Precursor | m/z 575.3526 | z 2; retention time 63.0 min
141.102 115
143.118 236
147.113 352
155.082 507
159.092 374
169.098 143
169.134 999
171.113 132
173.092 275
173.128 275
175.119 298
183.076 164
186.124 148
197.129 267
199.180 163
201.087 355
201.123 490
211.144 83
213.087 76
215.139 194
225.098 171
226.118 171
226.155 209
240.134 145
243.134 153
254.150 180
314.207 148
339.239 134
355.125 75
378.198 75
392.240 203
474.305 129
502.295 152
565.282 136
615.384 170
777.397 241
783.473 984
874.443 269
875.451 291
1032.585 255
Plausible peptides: {"IGPVPAINGALK": 0.80}
Observed mass: 1148.691 Da
Matched peaks: a2 at 143.12, y1 at 147.11, b2 at 171.11, internal GPV at 254.15, y3-17 at 314.21, y8(2+) at 392.24, y5 at 502.30, y6 at 615.38, y8 at 783.47

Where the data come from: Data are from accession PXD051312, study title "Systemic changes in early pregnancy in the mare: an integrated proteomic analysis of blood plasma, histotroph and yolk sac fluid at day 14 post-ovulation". Sample organism: Equus caballus. The enzyme used for digestion was trypsin. Fragmented using HCD.